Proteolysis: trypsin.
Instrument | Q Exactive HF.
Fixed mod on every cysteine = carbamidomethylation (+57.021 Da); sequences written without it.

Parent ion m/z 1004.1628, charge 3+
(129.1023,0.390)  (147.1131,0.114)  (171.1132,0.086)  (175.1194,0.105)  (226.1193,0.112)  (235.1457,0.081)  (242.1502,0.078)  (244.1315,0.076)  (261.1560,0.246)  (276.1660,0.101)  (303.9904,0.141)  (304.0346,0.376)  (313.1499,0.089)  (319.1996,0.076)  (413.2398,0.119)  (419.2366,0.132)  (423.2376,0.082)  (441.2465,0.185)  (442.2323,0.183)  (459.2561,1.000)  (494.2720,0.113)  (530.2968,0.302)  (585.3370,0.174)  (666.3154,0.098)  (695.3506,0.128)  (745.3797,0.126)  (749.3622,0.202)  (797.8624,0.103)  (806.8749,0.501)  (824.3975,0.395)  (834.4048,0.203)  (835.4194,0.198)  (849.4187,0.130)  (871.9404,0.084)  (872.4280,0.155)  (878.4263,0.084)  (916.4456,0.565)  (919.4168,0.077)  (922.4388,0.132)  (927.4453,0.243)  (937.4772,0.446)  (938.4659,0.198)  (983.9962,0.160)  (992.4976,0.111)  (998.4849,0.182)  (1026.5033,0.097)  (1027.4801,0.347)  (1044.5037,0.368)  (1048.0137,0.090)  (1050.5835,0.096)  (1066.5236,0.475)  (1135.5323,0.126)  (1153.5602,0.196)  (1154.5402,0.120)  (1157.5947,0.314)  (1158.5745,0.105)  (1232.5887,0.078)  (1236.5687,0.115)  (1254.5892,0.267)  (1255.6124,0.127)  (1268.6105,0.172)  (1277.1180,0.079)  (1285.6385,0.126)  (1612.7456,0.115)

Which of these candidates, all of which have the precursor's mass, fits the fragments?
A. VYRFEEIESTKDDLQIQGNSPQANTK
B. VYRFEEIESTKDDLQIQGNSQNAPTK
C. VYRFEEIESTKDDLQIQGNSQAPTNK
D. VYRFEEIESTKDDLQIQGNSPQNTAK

C, sequence VYRFEEIESTKDDLQIQGNSQAPTNK. b and y ions that find a matching peak: 20 for A, 21 for B, 23 for C and 21 for D.

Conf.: 0.99
Annotated peaks: 147.1131 [y_1], 261.1560 [y_2], 459.2561 [y_4], 530.2968 [y_5], 745.3797 [y_7], 916.4456 [y_9], 1044.5037 [y_10], 1157.5947 [y_11], 1285.6385 [y_12], 1158.5745 [y_21++], 419.2366 [b_3], 695.3506 [b_5], 824.3975 [b_6], 937.4772 [b_7], 1066.5236 [b_8], 1153.5602 [b_9], 1254.5892 [b_10], 749.3622 [b_12++], 1612.7456 [b_13], 806.8749 [b_13++], 927.4453 [b_15++], 983.9962 [b_16++], 1048.0137 [b_17++], 129.1023 [y_1-H2O], 244.1315 [y_2-NH3], 441.2465 [y_4-H2O], 442.2323 [y_4-NH3], 1026.5033 [y_10-H2O], 1027.4801 [y_10-NH3], 1268.6105 [y_12-NH3], 1135.5323 [b_9-H2O], 1236.5687 [b_10-H2O], 797.8624 [b_13-H2O++], 1232.5887 [b_21-NH3++], 235.1457 [a_2], 998.4849 [precursor-NH3+++], 242.1502 [internal-LQ], 313.1499 [internal-PTN]